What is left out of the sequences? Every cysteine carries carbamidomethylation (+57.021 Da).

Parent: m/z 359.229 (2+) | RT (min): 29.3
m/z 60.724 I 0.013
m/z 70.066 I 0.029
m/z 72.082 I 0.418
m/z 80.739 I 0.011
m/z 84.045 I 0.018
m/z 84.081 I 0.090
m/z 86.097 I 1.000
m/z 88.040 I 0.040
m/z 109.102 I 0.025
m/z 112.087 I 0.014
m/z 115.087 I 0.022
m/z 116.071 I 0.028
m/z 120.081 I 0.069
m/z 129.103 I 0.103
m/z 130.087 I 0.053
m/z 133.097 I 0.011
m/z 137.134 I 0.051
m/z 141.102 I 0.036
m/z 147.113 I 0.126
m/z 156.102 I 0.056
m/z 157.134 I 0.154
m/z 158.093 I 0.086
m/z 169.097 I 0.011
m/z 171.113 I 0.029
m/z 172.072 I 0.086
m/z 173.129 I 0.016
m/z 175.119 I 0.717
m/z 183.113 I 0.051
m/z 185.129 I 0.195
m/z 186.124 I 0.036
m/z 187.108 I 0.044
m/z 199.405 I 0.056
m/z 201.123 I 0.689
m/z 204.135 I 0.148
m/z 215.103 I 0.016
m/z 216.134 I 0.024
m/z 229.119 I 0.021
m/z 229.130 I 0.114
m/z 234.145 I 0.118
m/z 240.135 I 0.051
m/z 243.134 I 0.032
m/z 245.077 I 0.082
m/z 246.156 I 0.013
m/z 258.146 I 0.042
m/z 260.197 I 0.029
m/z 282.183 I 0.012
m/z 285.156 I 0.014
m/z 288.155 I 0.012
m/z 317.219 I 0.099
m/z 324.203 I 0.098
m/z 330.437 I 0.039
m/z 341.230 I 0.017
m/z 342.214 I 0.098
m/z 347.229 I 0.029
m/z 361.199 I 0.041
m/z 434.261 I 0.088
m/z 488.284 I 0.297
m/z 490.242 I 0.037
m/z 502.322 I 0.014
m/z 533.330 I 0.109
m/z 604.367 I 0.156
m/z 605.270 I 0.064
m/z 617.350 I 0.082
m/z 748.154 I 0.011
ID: IAVSISK [confident, 99%]
PTMs: none
Cleavages seen: 6 of 6
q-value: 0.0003
Assignments:
ion	m/z
y1	147.11
y2	234.15
y3	347.23
y4	434.26
y5	533.33
y6	604.37
b2	185.13
y1-H2O	129.10
y1-NH3	130.09
y2-H2O	216.13
a2	157.13
AVS-H2O internal	240.14
AVS internal	258.15
SIS internal	288.16
imm V	72.08
imm K-NH3	84.08
imm L/I	86.10

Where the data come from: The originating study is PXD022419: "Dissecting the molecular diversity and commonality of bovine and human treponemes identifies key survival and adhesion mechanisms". Conditions of this sample: organism: Treponema phagedenis; material: cell pellet. Digestion enzyme: trypsin. Measurements were performed with Q Exactive as the instrument.